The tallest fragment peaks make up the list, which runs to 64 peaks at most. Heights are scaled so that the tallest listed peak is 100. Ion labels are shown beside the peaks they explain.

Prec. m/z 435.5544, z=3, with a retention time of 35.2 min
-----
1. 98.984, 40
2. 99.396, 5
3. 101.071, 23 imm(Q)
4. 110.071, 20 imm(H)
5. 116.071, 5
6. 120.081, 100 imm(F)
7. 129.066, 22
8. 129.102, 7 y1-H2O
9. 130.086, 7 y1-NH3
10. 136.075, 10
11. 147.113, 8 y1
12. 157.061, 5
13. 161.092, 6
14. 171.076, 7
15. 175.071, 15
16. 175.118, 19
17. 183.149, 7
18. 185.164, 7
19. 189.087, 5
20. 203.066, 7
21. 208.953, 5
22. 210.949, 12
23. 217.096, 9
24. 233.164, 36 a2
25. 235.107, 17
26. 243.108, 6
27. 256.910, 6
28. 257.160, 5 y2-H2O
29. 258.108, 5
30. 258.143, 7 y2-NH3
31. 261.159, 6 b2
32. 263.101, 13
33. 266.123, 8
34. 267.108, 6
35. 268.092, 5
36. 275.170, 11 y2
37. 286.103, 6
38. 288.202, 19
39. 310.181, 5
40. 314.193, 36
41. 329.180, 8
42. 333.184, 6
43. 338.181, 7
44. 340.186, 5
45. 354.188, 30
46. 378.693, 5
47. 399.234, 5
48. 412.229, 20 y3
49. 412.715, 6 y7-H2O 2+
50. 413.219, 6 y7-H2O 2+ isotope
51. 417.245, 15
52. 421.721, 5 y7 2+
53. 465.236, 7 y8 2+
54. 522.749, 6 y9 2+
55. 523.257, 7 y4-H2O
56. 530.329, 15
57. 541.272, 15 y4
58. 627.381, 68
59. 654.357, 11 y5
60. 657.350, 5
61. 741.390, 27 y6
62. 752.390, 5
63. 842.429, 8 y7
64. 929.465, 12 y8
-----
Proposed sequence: LFDSTSLEHQK
Match confidence: 0.99
Chemical formula: C57H89N15O20
Error: +0.4 ppm
Explained intensity: 42%
Bonds covered: 9 of 10
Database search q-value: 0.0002
Protein: Eukaryotic translation initiation factor 3 subunit I (eif3i, Q66J51)
Protein positions: 214-224
Taxon: Xenopus laevis
Precursor neutral mass: 1303.641 Da
Residues the ladder does not order: L1-F2
Likely also present: GANPIEIR [z=2] - 129.07 -> b2 | 175.12 -> y1 | 243.11 -> b3 | 288.20 -> y2 | 417.25 -> y3 | 530.33 -> y4 | 627.38 -> y5

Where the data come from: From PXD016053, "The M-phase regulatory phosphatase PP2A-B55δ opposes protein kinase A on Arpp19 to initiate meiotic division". The sample was obtained from Xenopus laevis. Digestion of the proteins employed trypsin. Analysis was carried out on Q Exactive Plus.